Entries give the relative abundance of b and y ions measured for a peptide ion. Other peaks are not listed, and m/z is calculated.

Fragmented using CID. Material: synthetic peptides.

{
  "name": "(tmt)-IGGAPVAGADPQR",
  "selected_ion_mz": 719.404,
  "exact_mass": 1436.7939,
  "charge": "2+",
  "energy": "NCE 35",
  "productMz": [343.254,400.276,457.297,528.334,625.387,643.316,724.456,795.493,852.514,910.474,923.551,981.511,1038.533,1095.554,1263.689],
  "I": [50,870,60,150,10,20,40,50,20,110,40,10,1000,110,20],
  "ann": ["b1","b2","b3","b4","b5","y6","b6","b7","b8","y9","b9","y10","y11","y12","b12"]
}

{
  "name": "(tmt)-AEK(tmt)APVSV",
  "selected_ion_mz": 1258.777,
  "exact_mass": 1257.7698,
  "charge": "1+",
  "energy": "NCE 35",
  "productMz": [430.250,787.508,829.534,858.545,955.598,958.577,1054.666,1141.698],
  "I": [40,650,140,1000,70,80,360,230],
  "ann": ["b2","b3","y6","b4","b5","y7","b6","b7"]
}

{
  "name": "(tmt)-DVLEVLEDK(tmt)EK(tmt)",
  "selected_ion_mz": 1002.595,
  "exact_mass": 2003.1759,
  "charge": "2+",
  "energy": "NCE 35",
  "productMz": [345.197,376.276,444.266,505.318,553.827,557.350,610.369,659.903,686.392,724.424,750.440,780.966,785.461,814.961,830.500,862.576,898.545,977.603,1027.587,1106.646,1142.614,1219.730,1318.798,1447.841,1499.872,1560.925,1628.915,1659.993],
  "I": [140,150,160,80,20,190,30,60,520,50,30,40,370,110,540,1000,230,240,150,230,650,340,230,120,50,100,130,70],
  "ann": ["b1","y1","b2","y2","y5 2+","b3","y6 2+","y7 2+","b4","y8 2+","b9 2+","y9 2+","b5","b10 2+","y10 2+","y3","b6","y4","b7","y5","b8","y6","y7","y8","b9","y9","b10","y10"]
}